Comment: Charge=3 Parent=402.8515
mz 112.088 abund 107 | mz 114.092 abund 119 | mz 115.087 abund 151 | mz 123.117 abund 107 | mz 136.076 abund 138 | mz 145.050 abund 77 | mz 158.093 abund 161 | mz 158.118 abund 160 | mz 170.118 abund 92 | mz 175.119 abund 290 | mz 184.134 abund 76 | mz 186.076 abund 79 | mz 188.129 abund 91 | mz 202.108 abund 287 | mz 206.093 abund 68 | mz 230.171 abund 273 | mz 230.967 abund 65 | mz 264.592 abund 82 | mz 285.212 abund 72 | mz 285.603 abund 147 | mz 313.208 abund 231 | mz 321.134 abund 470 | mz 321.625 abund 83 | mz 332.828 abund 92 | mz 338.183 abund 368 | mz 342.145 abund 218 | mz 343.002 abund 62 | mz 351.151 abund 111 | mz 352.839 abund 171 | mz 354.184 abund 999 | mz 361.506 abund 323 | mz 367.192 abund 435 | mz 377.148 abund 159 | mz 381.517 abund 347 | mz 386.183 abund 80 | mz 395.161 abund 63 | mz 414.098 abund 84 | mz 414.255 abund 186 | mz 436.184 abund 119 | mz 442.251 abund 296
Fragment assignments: y(1) +R = 175.119; y(2) +Y = 338.183; y(5)^2 +LPD(+37.95) = 351.151; y(1)-NH3 = 158.093; y(4)-H2O^2 = 285.603; y(5)-H2O^2 = 342.145; b(2)-CH4SO = 442.251; parent-CH4SO^3 = 381.517; imm. R-NH3 = 112.088; imm. Y = 136.076; tag ion = 230.171
Proposed peptides:
1. (+229.16)-M(+15.99)ELPDYR and a calcium ion in place of two protons (+37.947 Da), position not fixed by the fragments (confidence 0.90)
Taxon: Mus musculus

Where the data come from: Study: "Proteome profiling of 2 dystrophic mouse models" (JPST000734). Sample from Mus musculus. The sample: strain: C57BL/6 background; material: tibialis anterior muscle; health: mixed: healthy and Duchenne muscular dystrophy models; multiplexed genotypes: wild type, mdx, mdx52 (3 mice each); fraction: IEF fraction 33. Digestion of the proteins employed trypsin. Instrument and fragmentation method: Q Exactive, HCD.